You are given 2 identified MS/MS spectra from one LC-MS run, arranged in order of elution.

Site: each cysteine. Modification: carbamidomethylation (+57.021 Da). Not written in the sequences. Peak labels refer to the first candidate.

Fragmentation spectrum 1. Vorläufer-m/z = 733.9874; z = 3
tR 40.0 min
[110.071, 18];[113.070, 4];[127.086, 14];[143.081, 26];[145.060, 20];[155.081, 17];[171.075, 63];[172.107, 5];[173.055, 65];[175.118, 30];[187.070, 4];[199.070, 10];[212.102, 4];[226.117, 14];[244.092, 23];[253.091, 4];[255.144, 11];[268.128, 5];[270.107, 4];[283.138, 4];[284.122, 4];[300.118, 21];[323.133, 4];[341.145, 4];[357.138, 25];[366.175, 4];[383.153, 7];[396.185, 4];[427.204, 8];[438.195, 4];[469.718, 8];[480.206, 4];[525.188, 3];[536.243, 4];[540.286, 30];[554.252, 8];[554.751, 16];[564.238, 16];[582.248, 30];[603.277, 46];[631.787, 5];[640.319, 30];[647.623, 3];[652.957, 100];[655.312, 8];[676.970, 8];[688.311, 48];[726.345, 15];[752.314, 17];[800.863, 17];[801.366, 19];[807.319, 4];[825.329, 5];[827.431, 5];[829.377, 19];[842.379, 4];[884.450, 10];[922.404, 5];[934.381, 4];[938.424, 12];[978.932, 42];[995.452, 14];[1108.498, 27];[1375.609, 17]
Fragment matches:
175.12	y1
427.20	y3
540.29	y4
655.31	y5
726.35	y6
938.42	y8
469.72	y8++
995.45	y9
1108.50	y10
554.75	y10++
603.28	y11++
631.79	y12++
1375.61	y13
688.31	y13++
800.86	y16++
829.38	y17++
922.40	y19++
978.93	y20++
652.96	y20+++
173.06	b2
244.09	b3
357.14	b4
825.33	b10
525.19	b6-H2O
807.32	b10-H2O
145.06	a2
127.09	int GP-CO
143.08	int P(ox)G-CO
155.08	int GP
171.08	int P(ox)G
187.07	int GE
212.10	int GPG
226.12	int PGA
253.09	int HD
268.13	int P(ox)GP
270.11	int GPD
283.14	int GPGA
284.12	int EGP
300.12	int P(ox)GE
341.15	int GEGP
366.18	int DLH
383.15	int P(ox)GPD
396.19	int PGAP(ox)G
438.20	int P(ox)GPP(ox)G
480.21	int PP(ox)GPD
110.07	imm(H)
801.37	y16++ iso1
Candidates, best first:
* DGAP(ox)GEGPGAP(ox)GPP(ox)GPDADLHDR (90%)
Measured neutral mass: 2198.940 Da

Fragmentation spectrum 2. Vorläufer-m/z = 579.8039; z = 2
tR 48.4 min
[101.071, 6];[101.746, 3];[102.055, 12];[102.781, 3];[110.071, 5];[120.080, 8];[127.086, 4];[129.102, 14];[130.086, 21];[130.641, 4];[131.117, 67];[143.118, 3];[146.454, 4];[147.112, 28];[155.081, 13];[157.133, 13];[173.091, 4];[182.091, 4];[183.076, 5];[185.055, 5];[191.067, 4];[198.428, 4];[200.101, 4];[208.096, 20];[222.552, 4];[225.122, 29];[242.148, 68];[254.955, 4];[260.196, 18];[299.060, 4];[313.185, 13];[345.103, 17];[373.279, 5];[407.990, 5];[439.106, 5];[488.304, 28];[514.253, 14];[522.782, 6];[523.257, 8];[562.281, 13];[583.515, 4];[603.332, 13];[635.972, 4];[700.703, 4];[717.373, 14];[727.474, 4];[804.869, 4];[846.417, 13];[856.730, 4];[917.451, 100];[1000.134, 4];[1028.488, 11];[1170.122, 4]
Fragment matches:
147.11	y1
260.20	y2
373.28	y3
488.30	y4
603.33	y5
717.37	y6
846.42	y7
917.45	y8
523.26	y9++
242.15	b2
313.19	b3
129.10	y1-H2O
130.09	y1-NH3
1028.49	y9-NH3
514.25	y9-H2O++
225.12	b2-NH3
200.10	int QA
345.10	int NN(deam)D
101.07	imm(Q)
102.06	imm(E)
Candidates, best first:
* LQAENN(deam)DLLK (95%)
Measured neutral mass: 1157.593 Da

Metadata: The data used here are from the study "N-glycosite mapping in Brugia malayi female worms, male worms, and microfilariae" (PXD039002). Sample organism: Brugia malayi. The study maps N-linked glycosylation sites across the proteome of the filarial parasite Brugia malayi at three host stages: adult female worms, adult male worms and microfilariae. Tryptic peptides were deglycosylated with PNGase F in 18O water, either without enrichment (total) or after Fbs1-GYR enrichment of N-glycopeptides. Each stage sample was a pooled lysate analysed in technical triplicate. Conditions of this sample: material: whole worms; time: adult female; treatment: PNGase F deglycosylation in 18O water; extract: total tryptic peptides (no enrichment). Enzyme used for proteolysis: trypsin. Fragmentation: HCD; instrument: Q Exactive.